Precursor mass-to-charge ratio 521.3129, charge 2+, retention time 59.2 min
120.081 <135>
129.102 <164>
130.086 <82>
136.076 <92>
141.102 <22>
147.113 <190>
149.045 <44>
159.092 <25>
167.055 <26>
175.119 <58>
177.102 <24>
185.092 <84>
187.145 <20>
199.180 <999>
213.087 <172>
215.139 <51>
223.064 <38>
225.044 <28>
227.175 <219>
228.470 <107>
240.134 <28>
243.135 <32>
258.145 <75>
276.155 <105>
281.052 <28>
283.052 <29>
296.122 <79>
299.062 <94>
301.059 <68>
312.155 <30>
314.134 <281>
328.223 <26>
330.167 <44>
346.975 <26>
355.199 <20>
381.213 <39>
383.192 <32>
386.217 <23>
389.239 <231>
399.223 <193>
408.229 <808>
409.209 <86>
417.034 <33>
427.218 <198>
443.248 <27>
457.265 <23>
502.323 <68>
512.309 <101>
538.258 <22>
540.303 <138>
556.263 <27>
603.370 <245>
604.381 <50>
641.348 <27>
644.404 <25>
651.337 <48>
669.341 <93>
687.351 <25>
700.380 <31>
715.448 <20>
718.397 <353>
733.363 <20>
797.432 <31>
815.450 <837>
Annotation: 147.113 -> y1 +K, 276.155 -> y2 +E, 389.239 -> y3 +L, 502.323 -> y4 +I, 603.370 -> y5 +T, 718.397 -> y6 +D, 815.450 -> y7 +P, 408.229 -> y7^2+, 227.175 -> b2 +LL, 540.303 -> b5 +PDT, 129.102 -> y1-18, 130.086 -> y1-17, 258.145 -> y2-18, 700.380 -> y6-18, 797.432 -> y7-18, 399.223 -> y7-18^2+, 199.180 -> a2, 512.309 -> parent-18^2+, 185.092 -> internal PD-28, 187.145 -> internal TI-28, 213.087 -> internal PD, 215.139 -> internal TI, 243.135 -> internal LE, 296.122 -> internal PDT-18, 312.155 -> internal DTI-18, 314.134 -> internal PDT, 328.223 -> internal TIL, 330.167 -> internal DTI, 427.218 -> internal LPDT, 443.248 -> internal DTIL, 457.265 -> internal TILE, 669.341 -> internal PDTILE
Top hit: LLPDTILEK (very high, 99%)
Modified residues: none
Elemental formula: C48H84N10O15
Explained intensity: 81%
Protein: U3 small nucleolar RNA-associated protein NOL7 (NOL7, Q9UMY1)
Neutral mass: 1040.611 Da
Order not shown by the fragments: none

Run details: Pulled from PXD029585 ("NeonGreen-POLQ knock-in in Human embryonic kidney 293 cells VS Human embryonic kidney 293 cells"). Derived from Homo sapiens. Sample conditions: strain: HEK-293T; material: nuclear extract; extract: mNeonGreen-Trap immunoprecipitation. Protease: trypsin. Recorded with HCD fragmentation (instrument: Orbitrap Exploris 480).